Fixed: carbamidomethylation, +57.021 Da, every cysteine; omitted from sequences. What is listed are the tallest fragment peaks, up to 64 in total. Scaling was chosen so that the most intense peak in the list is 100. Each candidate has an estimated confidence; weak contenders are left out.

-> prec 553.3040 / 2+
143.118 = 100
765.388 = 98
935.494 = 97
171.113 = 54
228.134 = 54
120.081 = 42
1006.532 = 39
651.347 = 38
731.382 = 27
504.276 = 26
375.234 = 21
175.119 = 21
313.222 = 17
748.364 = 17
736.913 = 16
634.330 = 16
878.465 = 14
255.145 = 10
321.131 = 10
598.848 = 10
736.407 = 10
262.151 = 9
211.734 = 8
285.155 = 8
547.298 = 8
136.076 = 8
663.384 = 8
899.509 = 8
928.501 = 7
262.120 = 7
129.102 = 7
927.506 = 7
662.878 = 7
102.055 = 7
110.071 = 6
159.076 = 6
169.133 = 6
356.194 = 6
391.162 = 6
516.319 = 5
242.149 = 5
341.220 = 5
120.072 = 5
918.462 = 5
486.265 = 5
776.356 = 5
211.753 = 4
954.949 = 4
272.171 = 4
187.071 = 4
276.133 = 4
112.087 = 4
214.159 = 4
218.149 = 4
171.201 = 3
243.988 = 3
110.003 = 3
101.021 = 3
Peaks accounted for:
y1 +R 175.12
y2 +S 262.15
y3 +L 375.23
y4 +E 504.28
y5 +F 651.35
y6 +N 765.39
y7 +I 878.47
y8 +G 935.49
y9 +A 1006.53
b2 +VA 171.11
b3 +G 228.13
b4 +I 341.22
y4-H2O 486.27
y6-NH3 748.36
y8-NH3 918.46
a2 143.12
a4 313.22
internal AGI 242.15
internal NF 262.12
internal GIN 285.16
internal AGIN 356.19
internal NFE 391.16
imm. E 102.06
imm. R-NH3 112.09
imm. F 120.08
Best candidate: VAGINFELSR
Estimated confidence: 99%
Modifications: none
Formula: C49H80N14O15
Error: +0.6 ppm
Explained intensity: 74%
Cleavages seen: 9 of 9
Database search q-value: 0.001
Precursor neutral mass: 1104.593 Da
Termini: one end was not made by the enzyme

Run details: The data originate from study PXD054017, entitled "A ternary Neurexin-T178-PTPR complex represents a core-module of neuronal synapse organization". Species listed for the study: Mus musculus and Rattus norvegicus. Protease for the digest: trypsin.